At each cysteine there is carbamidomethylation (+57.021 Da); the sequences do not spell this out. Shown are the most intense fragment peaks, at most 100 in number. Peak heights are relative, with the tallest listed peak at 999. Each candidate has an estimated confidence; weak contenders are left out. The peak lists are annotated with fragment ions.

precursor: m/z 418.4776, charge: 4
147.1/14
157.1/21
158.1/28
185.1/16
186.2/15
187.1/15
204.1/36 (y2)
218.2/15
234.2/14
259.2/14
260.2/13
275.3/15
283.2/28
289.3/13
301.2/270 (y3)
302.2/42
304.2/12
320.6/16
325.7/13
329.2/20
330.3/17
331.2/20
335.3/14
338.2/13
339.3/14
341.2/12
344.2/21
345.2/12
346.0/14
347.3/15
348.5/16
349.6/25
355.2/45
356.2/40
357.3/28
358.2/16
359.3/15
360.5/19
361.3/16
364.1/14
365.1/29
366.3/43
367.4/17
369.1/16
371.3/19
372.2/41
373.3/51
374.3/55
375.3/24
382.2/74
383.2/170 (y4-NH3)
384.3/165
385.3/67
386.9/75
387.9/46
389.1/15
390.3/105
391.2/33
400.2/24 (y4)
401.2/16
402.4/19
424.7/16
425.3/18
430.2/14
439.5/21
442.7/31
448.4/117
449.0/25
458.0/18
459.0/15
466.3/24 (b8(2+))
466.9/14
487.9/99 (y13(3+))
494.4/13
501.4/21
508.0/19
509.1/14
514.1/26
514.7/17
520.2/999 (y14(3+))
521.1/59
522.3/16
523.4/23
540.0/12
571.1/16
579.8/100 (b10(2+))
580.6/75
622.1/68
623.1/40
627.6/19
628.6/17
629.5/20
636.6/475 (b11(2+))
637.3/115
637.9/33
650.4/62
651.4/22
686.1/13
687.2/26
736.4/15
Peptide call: IPSMPMHHINLVPGK
Certainty: confident
Alternative assignments: none found
Mods: none
Calculated monoisotopic mass: 1669.8796 Da
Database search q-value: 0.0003
Protein match: Amphoterin-induced protein 2 (AMIGO2, Q86SJ2)
Location: 204-218
Neutral mass: 1669.881 Da

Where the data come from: Origin (species): Homo sapiens. Recorded for this sample: strain: endometrial stromal cells from menstrual blood; material: conditioned medium (secretome); treatment: sublethal H2O2 oxidative stress (senescent); time: 7 days after oxidative stress; medium: serum-free DMEM/F12, 16 h conditioning. For digestion, trypsin was used. Measured on LTQ Orbitrap Velos. The fragment scans are low resolution (about ±0.5 m/z).